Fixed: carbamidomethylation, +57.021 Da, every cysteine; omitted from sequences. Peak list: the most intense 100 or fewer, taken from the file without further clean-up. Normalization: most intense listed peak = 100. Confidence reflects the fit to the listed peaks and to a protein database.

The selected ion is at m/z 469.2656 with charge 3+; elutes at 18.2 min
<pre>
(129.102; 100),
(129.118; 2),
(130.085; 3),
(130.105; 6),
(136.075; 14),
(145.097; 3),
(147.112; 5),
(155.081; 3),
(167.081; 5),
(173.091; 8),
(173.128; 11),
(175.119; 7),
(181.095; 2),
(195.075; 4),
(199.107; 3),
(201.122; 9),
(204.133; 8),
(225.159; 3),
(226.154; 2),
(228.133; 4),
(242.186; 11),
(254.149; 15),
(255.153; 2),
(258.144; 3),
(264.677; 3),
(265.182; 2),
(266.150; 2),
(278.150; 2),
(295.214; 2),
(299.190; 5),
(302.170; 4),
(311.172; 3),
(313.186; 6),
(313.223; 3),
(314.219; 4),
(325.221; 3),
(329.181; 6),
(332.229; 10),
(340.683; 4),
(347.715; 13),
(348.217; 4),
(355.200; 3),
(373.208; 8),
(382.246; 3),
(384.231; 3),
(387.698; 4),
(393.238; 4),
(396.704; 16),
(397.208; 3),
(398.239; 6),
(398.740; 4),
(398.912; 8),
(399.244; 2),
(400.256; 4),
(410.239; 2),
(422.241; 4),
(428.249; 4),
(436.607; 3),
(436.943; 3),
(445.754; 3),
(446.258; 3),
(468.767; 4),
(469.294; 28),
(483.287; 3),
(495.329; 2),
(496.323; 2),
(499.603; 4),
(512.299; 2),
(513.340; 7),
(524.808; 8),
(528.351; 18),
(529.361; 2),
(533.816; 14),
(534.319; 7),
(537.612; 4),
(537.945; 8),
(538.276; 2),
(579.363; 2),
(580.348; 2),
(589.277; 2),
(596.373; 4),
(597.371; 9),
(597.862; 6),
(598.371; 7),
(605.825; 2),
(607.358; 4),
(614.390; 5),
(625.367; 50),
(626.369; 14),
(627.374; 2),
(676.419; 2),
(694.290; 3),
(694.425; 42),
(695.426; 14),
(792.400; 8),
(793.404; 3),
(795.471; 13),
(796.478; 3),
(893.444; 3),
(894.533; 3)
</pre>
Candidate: LKATVTPS[+79.9663]PVKGK
P(correct): 99%
Other candidates: -
Chemical formula: C60H109N16O20P; Error: +0.6 ppm; Share of listed intensity explained: 57%; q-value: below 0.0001; Species: Mus musculus; Observed mass: 1404.775 Da; Order not fixed by the main ion series: L1-K2, T4-V5, P7-S8, P9-V10
Interpreted peaks: {"147.112": "y1 +K", "204.133": "y2 +G", "332.229": "y3 +K", "528.351": "y5 +PV", "264.677": "y5++", "792.400": "y7 +PS[+79.9663]", "396.704": "y7++", "893.444": "y8 +T", "242.186": "b2 +LK", "313.223": "b3 +A", "513.340": "b5 +TV", "614.390": "b6 +T", "129.102": "y1-H2O", "130.085": "y1-NH3", "314.219": "y3-H2O", "299.190": "y6-H3PO4++", "387.698": "y7-H2O++", "795.471": "y8-H3PO4", "398.239": "y8-H3PO4++", "894.533": "y9-H3PO4", "533.816": "y11-H3PO4++", "597.862": "y12-H3PO4++", "225.159": "b2-NH3", "295.214": "b3-H2O", "495.329": "b5-H2O", "596.373": "b6-H2O", "597.371": "b6-NH3", "694.425": "b7-NH3", "347.715": "b7-NH3++", "436.607": "parent-H3PO4+++", "302.170": "TVT internal", "325.221": "PVK internal", "373.208": "ATVT internal", "382.246": "PVKG internal", "400.256": "KATV internal", "589.277": "PS[+79.9663]PVK internal", "130.105": "y1-H2O M+1", "348.217": "b7-NH3++ M+1", "397.208": "y7++ M+1", "398.740": "y8-H3PO4++ M+1", "399.244": "y8-H3PO4++ M+2", "436.943": "parent-H3PO4+++ M+1", "534.319": "y11-H3PO4++ M+1", "598.371": "b6-NH3 M+1", "695.426": "b7-NH3 M+1", "793.404": "y7 M+1", "796.478": "y8-H3PO4 M+1"}

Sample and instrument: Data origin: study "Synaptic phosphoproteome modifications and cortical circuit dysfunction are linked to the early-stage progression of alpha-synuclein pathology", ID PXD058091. The sample was sourced from Mus musculus. Cortex homogenized in ammonium bicarbonate with inhibitors, acetone precipitated, reduced/alkylated (iodoethanol), barocycler trypsin digestion, C18 desalting, PolyMAC phosphopeptide enrichment; nanoLC C18 160-min gradient, Orbitrap Fusion Lumos DDA HCD. Recorded for this sample: strain: C57; material: sensorimotor cortex homogenate; treatment: alpha-synuclein preformed fibrils; time: 3 months post-injection; extract: phosphopeptide enrichment (PolyMAC). Cleaved with trypsin. Instrument and fragmentation method: Orbitrap Fusion Lumos, HCD.